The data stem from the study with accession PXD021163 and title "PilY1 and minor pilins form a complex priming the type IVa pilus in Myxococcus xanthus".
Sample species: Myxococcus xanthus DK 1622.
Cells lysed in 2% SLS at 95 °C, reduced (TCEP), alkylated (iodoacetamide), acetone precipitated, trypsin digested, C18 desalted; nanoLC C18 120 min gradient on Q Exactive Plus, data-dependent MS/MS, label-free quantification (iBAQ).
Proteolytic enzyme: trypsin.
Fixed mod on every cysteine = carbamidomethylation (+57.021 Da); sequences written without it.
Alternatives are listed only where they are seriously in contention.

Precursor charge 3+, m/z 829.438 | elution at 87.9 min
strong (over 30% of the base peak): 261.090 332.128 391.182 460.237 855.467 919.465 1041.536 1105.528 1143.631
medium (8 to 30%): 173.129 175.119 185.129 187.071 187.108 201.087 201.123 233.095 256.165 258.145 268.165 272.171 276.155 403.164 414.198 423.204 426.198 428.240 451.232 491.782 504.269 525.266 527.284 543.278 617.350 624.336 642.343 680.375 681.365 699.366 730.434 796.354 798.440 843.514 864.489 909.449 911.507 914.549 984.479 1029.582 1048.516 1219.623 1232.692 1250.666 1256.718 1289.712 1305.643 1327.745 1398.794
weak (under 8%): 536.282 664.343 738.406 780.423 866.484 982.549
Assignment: VSVGEAVGVIAAQSIGEPGTQLTM[Oxidation]R
Conf.: 99%
Explained intensity: 47%
Backbone bonds with an ion: 15 of 24
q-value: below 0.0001
From protein: DNA-directed RNA polymerase subunit beta' (rpoC, Q1D7U2)
Position in protein: 900-924
Taxon: Myxococcus xanthus
Measured neutral mass: 2485.292 Da
Stretches of unproven order: V1-S2, V3-A6, A12-Q13, S14-I15, P18-T20, T23-M24
Fragment matches: y1 (175.12), y3 (423.20), y4 (536.28), y5 (664.34), y8 (919.47), y8++ (460.24), y9 (1048.52), y10 (1105.53), y12 (1305.64), b2 (187.11), b6 (543.28), b7 (642.34), b8 (699.37), b9 (798.44), b10 (911.51), b11 (982.55), y8-CH4SO (855.47), y8-CH4SO++ (428.24), y8-H2O++ (451.23), y10-CH4SO (1041.54), b3-H2O (268.17), b6-H2O (525.27), b7-H2O (624.34), b8-H2O (681.37), b9-H2O (780.42), b14-H2O (1250.67), int. VGV (256.17), int. SIG (258.15)